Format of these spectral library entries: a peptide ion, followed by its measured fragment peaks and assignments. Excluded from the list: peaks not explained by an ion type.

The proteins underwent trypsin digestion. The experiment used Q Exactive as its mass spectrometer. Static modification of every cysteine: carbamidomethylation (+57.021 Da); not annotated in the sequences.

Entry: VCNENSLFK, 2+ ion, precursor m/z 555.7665
[1011.456,23] [y8],[851.425,46] [y7],[834.399,14] [y7-NH3],[737.382,13] [y6],[608.339,8] [y5],[494.298,19] [y4],[445.167,14] [int NENS],[407.265,6] [y3],[404.123,7] [int CNE],[294.181,43] [y2],
[260.106,34] [b2],[232.111,19] [a2],[147.113,82] [y1],[133.043,47] [immonium C(cam)],[130.086,36] [y1-NH3],[129.102,64] [y1-H2O],[120.081,43] [immonium F],[102.055,58] [immonium E],[87.056,18] [immonium N],[86.097,100] [immonium L/I],
[84.081,50] [immonium K-NH3],[84.045,25] [immonium E-H2O]
Estimated confidence: very high, 99%

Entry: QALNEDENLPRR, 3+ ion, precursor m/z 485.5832
[653.289,13] [b6-H2O],[628.323,25] [y10^2],[571.782,20] [y9^2],[563.269,15] [y9-NH3^2],[524.330,13] [y4-NH3],[514.761,7] [y8^2],[450.239,12] [y7^2],[428.273,34] [y3],[411.247,51] [y3-NH3],[409.220,7] [b4-H2O],
[392.725,20] [y6^2],[313.188,6] [b3],[296.161,7] [b3-NH3],[295.177,7] [b3-H2O],[200.103,22] [b2],[183.077,16] [b2-NH3],[182.093,84] [b2-H2O],[175.119,100] [y1],[172.108,40] [a2],[112.088,34] [immonium R-NH3],
[102.056,34] [immonium E],[101.072,31] [a1]
Estimated confidence: very high, 99%

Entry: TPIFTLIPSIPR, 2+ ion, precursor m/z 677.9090
[1156.710,24] [y10],[1043.625,79] [y9],[1025.614,5] [y9-H2O],[896.557,70] [y8],[795.509,32] [y7],[685.430,1] [int PIFTLI],[682.425,38] [y6],[673.392,4] [b6],[655.381,9] [b6-H2O],[645.396,4] [a6],
[572.345,5] [int PIFTL],[569.341,100] [y5],[560.309,5] [b5],[552.314,4] [y5-NH3],[542.298,9] [b5-H2O],[475.292,3] [int IFTL],[459.260,19] [b4],[441.250,12] [b4-H2O],[431.265,7] [a4],[362.207,8] [int IFT],
[358.213,13] [int PIF],[344.197,11] [int IFT-H2O],[312.192,37] [b3],[298.177,1] [int IPS],[294.181,15] [b3-H2O],[280.166,1] [int IPS-H2O],[272.172,12] [y2],[261.160,5] [int IF],[255.145,13] [y2-NH3],[249.123,2] [int FT],
[233.165,5] [int IF-CO],[231.113,3] [int FT-H2O],[215.139,4] [int TL],[211.144,31] [int PI],[199.108,44] [b2],[185.092,1] [int PS],[183.150,33] [int PI-CO],[181.097,2] [b2-H2O],[175.119,6] [y1],[171.113,45] [a2],
[120.081,13] [immonium F],[112.088,2] [immonium R-NH3]
Estimated confidence: very high, 99%

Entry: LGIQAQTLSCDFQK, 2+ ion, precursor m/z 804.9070
[1197.556,72] [y10],[1109.492,35] [y9-NH3],[998.459,100] [y8],[897.411,23] [y7],[784.328,88] [y6],[697.295,21] [y5],[422.239,22] [y3],[370.208,21] [int GIQA],[363.096,22] [int SCD],[299.171,22] [int GIQ],
[171.113,27] [b2],[147.113,18] [y1],[143.118,28] [a2],[129.102,56] [y1-H2O],[120.081,18] [immonium F]
Estimated confidence: very high, 98%